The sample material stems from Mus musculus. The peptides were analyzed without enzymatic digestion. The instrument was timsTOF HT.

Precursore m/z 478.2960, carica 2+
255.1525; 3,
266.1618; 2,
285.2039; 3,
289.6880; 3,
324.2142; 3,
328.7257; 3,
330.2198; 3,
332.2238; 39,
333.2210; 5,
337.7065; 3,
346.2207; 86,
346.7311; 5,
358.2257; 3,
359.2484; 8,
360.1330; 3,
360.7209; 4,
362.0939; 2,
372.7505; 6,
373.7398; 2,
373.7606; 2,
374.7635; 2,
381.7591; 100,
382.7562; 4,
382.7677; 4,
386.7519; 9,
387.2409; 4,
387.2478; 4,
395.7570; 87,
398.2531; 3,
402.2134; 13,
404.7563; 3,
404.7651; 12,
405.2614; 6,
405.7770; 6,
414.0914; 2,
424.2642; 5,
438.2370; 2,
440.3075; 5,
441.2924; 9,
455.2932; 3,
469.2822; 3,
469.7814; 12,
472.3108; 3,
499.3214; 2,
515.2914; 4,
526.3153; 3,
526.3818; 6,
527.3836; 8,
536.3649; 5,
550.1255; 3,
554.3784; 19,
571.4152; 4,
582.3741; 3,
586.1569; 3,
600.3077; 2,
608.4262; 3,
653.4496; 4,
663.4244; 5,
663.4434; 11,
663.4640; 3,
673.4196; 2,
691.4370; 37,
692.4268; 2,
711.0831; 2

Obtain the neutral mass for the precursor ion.
By the relation M = (m/z − 1.00728) × 2, M is 954.577 Da.

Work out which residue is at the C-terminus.
It is phenylalanine (F).

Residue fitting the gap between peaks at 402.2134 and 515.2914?
That is a gap of 113.0780, so it matches leucine or isoleucine (L/I) (residue mass 113.0841).

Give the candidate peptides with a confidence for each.
RGVKLHVF [95%]

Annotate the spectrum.
  285.2039 a3
  337.7065 b6-NH3++
  346.2207 b6++
  386.7519 b7-H2O++
  387.2409 b7-NH3++
  395.7570 b7++
  402.2134 y3
  424.2642 b4-NH3
  441.2924 b4
  469.2822 parent-H2O++
  469.7814 parent-NH3++
  515.2914 y4
  526.3818 a5
  536.3649 b5-H2O
  554.3784 b5
  663.4434 a6
  673.4196 b6-H2O
  691.4370 b6

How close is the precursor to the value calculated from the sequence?
The theoretical value, m/z 478.2954, yields a relative error of +1.2 ppm.

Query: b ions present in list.
b4, b5, b6 and b7.

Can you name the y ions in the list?
y3 and y4.